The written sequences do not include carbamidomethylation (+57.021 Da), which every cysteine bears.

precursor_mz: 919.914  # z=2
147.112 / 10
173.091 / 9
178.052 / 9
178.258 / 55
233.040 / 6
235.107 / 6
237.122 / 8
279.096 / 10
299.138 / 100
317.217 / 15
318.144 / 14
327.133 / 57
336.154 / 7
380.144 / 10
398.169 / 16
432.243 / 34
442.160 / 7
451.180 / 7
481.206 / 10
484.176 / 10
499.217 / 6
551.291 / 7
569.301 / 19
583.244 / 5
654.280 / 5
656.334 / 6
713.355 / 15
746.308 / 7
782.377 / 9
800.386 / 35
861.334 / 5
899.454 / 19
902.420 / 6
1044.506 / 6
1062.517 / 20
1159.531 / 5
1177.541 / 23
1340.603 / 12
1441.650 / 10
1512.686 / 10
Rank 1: YYATYDYVSGSHN[+0.9840]GIK
Reliability: almost certain, 99%
Formula: C84H115N19O28; Monoisotopic mass: 1837.8159 Da; Cleavages seen: 13 of 15; Observed mass: 1837.813 Da; Residues the ladder does not order: G14-I15
What each peak is: 147.11 is y1, 173.09 is int. AT, 235.11 is int. YA, 279.10 is int. YD, 299.14 is a2, 317.22 is y3, 318.14 is int. YAT-H2O, 327.13 is b2, 336.15 is int. YAT, 380.14 is int. TYD, 398.17 is b3, 432.24 is y4, 442.16 is int. YDY, 451.18 is int. ATYD, 481.21 is b4-H2O, 499.22 is b4, 569.30 is y5, 656.33 is y6, 713.36 is y7, 782.38 is y8-H2O, 800.39 is y8, 899.45 is y9, 1044.51 is y10-H2O, 1062.52 is y10, 1159.53 is y11-H2O, 1177.54 is y11, 1340.60 is y12, 1441.65 is y13, 1512.69 is y14

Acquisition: The sample was digested using trypsin. For these measurements the instrument was Orbitrap Fusion Lumos and fragmentation was done by HCD.